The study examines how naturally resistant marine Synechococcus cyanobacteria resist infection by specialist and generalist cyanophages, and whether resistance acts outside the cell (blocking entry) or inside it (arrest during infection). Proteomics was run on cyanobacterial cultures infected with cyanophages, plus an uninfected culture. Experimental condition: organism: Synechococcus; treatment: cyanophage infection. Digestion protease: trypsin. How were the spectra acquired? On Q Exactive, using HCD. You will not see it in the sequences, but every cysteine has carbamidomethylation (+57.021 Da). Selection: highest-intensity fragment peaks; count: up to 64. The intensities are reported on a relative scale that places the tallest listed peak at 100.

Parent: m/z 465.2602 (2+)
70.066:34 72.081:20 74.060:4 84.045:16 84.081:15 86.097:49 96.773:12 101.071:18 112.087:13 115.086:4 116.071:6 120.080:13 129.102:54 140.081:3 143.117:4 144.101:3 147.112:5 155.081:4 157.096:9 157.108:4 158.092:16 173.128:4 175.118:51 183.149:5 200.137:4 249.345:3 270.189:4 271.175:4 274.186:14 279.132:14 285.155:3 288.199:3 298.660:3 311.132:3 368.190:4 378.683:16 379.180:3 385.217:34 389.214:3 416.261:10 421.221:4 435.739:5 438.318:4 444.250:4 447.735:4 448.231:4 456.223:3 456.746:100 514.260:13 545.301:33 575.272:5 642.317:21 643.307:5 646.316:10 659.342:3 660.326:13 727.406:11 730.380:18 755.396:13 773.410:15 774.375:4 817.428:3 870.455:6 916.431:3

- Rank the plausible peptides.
  RVEEQLR (98%)

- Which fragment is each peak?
  456.746 prec-NH3 2+
175.118 y1
86.097 imm(L/I)
385.217 b3
545.301 y4
642.317 b5
72.081 imm(V)
101.071 imm(Q)
158.092 y1-NH3
84.045 imm(E-H2O)
773.410 y6
514.260 b4
755.396 b6
112.087 imm(R-NH3)
727.406 a6
416.261 y3
157.108 y1-H2O
271.175 y2-NH3
270.189 y2-H2O
368.190 b3-NH3
288.199 y2

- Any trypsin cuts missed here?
  The count is 1, after R1.

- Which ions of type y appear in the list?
  y1, y2, y3, y4 and y6.

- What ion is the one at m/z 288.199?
  The peak at m/z 288.199 is the ion y2, which here means the last 2 residues (LR), charge 1+.